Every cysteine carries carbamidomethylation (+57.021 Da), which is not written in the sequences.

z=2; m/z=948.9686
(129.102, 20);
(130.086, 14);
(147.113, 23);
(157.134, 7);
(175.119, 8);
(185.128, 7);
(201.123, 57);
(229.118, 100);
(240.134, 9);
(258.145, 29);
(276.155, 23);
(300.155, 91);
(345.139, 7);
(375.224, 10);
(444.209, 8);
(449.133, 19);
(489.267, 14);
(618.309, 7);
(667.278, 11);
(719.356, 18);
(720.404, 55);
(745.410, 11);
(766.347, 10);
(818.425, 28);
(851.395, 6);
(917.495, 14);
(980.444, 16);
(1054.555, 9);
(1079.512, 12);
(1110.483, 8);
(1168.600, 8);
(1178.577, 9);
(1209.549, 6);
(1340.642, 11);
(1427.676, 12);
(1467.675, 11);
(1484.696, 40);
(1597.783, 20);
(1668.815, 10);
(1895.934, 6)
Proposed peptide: DLALGSGDNHVVTENVEK (very high, 99%)
Mods: none
Formula: C79H129N23O31
Monoisotopic mass: 1895.9225 Da
Precursor mass error: +0.1 ppm
Matched intensity: 81%
Bonds covered: 15 of 17
Residues whose order the peaks leave open: D1-L2, G7-D8
Interpreted peaks:
129.102	y1-H2O
130.086	y1-NH3
147.113	y1
157.134	internal-LA-CO
185.128	internal-LA
201.123	a2
229.118	b2
258.145	y2-H2O
276.155	y2
300.155	b3
345.139	internal-TEN
375.224	y3
444.209	internal-VTEN
489.267	y4
618.309	y5
719.356	y6
818.425	y7
917.495	y8
980.444	b10
1054.555	y9
1079.512	b11
1168.600	y10
1178.577	b12
1340.642	y12
1427.676	y13
1467.675	y14-NH3
1484.696	y14
1597.783	y15
1668.815	y16

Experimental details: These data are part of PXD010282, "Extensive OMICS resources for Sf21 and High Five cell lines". Organisms in this study: Spodoptera frugiperda and Trichoplusia ni. The proteins had been digested by trypsin. Fragments with a clear isotope pattern were recalculated as singly charged ions.